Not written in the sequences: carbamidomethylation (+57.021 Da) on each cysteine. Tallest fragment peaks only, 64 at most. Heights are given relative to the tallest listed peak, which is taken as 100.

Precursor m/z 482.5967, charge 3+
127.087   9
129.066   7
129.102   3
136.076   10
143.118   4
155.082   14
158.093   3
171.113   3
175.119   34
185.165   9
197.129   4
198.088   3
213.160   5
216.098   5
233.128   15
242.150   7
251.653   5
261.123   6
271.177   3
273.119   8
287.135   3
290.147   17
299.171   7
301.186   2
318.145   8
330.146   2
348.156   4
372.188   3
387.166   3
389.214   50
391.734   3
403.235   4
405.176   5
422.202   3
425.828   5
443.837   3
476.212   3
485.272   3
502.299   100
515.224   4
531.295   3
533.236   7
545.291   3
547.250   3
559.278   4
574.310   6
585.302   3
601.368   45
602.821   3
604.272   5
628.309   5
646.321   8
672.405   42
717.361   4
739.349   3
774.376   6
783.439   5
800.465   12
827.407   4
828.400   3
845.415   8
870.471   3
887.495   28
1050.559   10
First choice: GAIGPYSQAVLVDR
Assignment confidence: 0.99
Mods: none | Precursor mass error: +0.6 ppm | Organism: Homo sapiens | Neutral mass: 1444.768 Da | Order taken from the database: G1-A2
Explained peaks: int GP-CO = 127.087, b2 = 129.066, Y immonium = 136.076, int IG-CO = 143.118, int GP = 155.082, y1-NH3 = 158.093, int IG = 171.113, y1 = 175.119, int VL-CO = 185.165, int SQ-H2O = 198.088, int VL = 213.160, int SQ = 216.098, int PY-CO = 233.128, b3 = 242.150, y4 2+ = 251.653, int PY = 261.123, a4 = 271.177, y2-NH3 = 273.119, int SQA = 287.135, y2 = 290.147, b4 = 299.171, y5 2+ = 301.186, int GPY = 318.145, int PYS-H2O = 330.146, int PYS = 348.156, y3-NH3 = 372.188, y3 = 389.214, y7-H2O 2+ = 391.734, int GPYS = 405.176, int PYSQ = 476.212, y4-NH3 = 485.272, y4 = 502.299, int PYSQA = 547.250, y10 2+ = 574.310, y5 = 601.368, y11 2+ = 602.821, b7-H2O = 628.309, b7 = 646.321, y6 = 672.405, b8 = 774.376, y7-NH3 = 783.439, y7 = 800.465, b9-H2O = 827.407, b9 = 845.415, y8-NH3 = 870.471, y8 = 887.495, y9 = 1050.559

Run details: Sample source (organism): Homo sapiens. Note that fragmentation was by HCD.